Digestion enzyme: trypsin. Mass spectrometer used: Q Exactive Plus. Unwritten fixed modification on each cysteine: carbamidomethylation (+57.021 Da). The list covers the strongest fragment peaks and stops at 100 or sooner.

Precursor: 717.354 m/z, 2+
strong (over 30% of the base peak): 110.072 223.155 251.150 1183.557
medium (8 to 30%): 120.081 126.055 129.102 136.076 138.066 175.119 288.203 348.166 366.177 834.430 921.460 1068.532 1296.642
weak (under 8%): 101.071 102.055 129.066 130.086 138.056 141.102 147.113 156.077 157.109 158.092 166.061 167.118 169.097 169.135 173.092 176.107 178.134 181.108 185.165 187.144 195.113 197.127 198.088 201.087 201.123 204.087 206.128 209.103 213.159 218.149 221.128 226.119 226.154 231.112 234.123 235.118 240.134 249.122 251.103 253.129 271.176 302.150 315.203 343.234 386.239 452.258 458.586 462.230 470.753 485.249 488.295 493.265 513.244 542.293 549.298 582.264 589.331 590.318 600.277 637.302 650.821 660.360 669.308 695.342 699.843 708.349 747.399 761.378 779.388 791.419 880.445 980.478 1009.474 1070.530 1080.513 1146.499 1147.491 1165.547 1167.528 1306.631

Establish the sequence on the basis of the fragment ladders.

In neutral form, the 2+ precursor at m/z 717.354 has a mass of 1432.693 Da.

y series, read from the C-terminus, starting from water plus a proton (19.018):
y1 175.119: +156.101 = R
y2 288.203: +113.084 = L/I
y 589.331: +301.128 = unidentified residues
y 660.360: +71.029 = A
y 747.399: +87.039 = S
y 834.430: +87.031 = S
y 921.460: +87.030 = S
y 1068.532: +147.072 = F
y 1183.557: +115.025 = D
y 1296.642: +113.085 = L/I
Last y ion to whole peptide (MH+): 137.06 = H

We read the b series from the N-terminus, starting from a proton (1.007):
b2 251.150: +250.143 = a gap (could be H + L/I, in either order)
b3 366.177: +115.027 = D
b4 513.244: +147.067 = F
b5 600.277: +87.033 = S
b 1146.499: +546.222 = unidentified residues
From the end of the b ladder to the whole peptide (MH+, less water): 269.19 = a gap (could be L/I + R, in either order)

Combined: HLDFSSSA[gap 301.128]LR. These steps give only the mass of each gap. Any L could be I.

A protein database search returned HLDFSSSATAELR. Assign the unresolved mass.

301.128 = TAE (calculated 301.127)
Its calculated mass is 1432.695 Da, and the precursor gives 1432.693.

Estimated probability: 0.99
Peak assignments:
ion	m/z
imm. E	102.055
imm. H	110.072
imm. F	120.081
y1-H2O	157.109
y1-NH3	158.092
AT internal	173.092
y1	175.119
AE internal	201.087
a2	223.155
b2	251.150
y2-NH3	271.176
y2	288.203
b3-H2O	348.166
b3	366.177
a4	485.249
b4	513.244
b5-H2O	582.264
y5	589.331
b5	600.277
y6	660.360
prec-H2O^2	708.349
y7	747.399
y8	834.430
y9	921.460
y10	1068.532
b11	1146.499
y11-H2O	1165.547
y11	1183.557
y12	1296.642